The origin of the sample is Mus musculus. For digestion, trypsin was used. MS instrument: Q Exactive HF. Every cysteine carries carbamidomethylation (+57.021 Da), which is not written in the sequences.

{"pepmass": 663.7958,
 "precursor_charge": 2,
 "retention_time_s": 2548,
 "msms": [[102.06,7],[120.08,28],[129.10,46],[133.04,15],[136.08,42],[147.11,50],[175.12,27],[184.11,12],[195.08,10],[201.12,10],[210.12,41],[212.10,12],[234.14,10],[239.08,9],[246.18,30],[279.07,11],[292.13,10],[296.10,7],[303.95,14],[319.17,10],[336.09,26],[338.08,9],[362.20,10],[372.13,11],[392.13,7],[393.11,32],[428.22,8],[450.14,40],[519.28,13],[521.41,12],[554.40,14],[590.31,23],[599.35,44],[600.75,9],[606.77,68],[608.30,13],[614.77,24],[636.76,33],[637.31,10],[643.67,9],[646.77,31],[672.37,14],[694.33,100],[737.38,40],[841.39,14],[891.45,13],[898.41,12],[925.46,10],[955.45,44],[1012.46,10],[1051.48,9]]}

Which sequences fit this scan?
NPCAM[Oxidation]FASGEVK 99%

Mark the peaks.
- imm(E), 102.06
- imm(F), 120.08
- y1-H2O, 129.10
- imm(C(cam)), 133.04
- y1, 147.11
- a2, 184.11
- b2-NH3, 195.08
- b2, 212.10
- y2, 246.18
- b3, 372.13
- y5, 519.28
- y6, 590.31
- y11^2, 606.77
- y7, 737.38
- y9-CH4SO, 891.45
- y9, 955.45
- y10-CH4SO, 1051.48

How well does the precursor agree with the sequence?
Computed m/z 663.7945, giving +2.0 ppm error.

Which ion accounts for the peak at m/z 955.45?
m/z 955.45 = y9; the last 9 residues (AMFASGEVK), charge 1+.